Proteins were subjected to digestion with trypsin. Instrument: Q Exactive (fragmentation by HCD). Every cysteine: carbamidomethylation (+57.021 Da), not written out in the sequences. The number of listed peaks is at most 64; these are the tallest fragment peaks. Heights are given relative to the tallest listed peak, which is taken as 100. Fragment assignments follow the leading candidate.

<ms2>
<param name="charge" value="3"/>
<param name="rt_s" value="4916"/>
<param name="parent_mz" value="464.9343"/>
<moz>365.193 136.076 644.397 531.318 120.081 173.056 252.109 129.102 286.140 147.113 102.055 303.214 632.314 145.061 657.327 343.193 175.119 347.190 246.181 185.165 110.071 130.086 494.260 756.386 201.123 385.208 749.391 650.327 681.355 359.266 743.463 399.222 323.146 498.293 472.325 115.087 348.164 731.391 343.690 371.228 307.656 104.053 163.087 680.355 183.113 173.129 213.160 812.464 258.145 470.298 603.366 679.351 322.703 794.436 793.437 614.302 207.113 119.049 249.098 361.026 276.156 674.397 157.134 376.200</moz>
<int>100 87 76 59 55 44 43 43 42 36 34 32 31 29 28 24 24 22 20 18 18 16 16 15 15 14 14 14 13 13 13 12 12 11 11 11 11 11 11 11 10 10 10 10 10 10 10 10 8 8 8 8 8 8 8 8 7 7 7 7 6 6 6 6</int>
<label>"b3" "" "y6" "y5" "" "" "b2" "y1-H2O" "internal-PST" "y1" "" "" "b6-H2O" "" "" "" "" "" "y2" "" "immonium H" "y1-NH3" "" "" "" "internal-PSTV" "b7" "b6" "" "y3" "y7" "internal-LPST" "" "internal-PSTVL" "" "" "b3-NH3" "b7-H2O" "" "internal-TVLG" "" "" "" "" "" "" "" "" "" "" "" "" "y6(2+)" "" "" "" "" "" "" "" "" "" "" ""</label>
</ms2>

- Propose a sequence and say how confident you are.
  * NHLPSTVLGDLVK (99%)

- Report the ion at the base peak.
  The annotation at m/z 365.193 is b3, which stands for the first 3 residues (NHL), charge 1+.

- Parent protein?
  Poly(A)-specific ribonuclease RNA-binding domain-containing protein (NEMVEDRAFT_v1g205373, A7S1J3), residues 383 to 395; it is shared, with other genes numbering 1.

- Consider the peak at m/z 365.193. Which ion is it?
  What appears at m/z 365.193 is b3, namely the first 3 residues (NHL), charge 1+.

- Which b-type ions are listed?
  b2, b3, b6 and b7.